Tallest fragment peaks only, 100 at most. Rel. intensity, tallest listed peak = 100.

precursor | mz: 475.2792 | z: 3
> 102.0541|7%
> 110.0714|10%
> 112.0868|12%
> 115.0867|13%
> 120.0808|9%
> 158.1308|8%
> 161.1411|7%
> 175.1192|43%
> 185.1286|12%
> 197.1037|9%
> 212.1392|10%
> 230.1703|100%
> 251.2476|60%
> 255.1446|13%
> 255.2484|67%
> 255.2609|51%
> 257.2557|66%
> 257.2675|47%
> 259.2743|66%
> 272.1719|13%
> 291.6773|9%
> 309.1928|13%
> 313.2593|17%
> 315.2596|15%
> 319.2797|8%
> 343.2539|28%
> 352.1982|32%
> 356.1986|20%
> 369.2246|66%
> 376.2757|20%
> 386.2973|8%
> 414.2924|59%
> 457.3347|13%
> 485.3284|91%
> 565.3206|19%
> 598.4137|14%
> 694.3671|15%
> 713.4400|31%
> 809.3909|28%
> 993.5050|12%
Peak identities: [(175.1192, "y1+"), (272.1719, "y2+"), (369.2246, "y3+"), (291.6773, "y5++"), (356.1986, "y6++"), (343.2539, "b1+"), (414.2924, "b2+"), (485.3284, "b3+"), (598.4137, "b4+"), (713.4400, "b5+"), (255.1446, "y2-NH3+"), (352.1982, "y3-NH3+"), (565.3206, "y5-NH3+"), (694.3671, "y6-NH3+"), (809.3909, "y7-NH3+"), (993.5050, "y9-NH3+"), (315.2596, "a1+"), (386.2973, "a2+"), (457.3347, "a3+"), (185.1286, "internal-AI"), (102.0541, "E immonium"), (112.0868, "R-NH3 immonium"), (230.1703, "intact tag")]
Top candidate: (tmt)-LAAIDEGRPPR (confidence 99%)
Modifications: a TMT 6/10/11-plex tag on the N-terminus; Formula: C59[13C]4H107N18[15N]O18; Calculated mass: 1422.8146 Da; Error: +0.8 ppm; Share of listed intensity explained: 58%; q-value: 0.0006; Precursor neutral mass: 1422.816 Da; Stretches of unproven order: G7-R8

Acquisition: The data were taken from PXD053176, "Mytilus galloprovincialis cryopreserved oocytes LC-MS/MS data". The specimen is from Mytilus galloprovincialis. Protein extraction, acetone precipitation, TCEP reduction, iodoacetamide alkylation, trypsin digestion, TMT10plex labelling, multiplexing and pre-fractionation into 8 fractions; LC-ESI-MS/MS on an LTQ Orbitrap Elite. The peptides come from proteins digested with trypsin. Acquisition was done on LTQ Orbitrap Elite.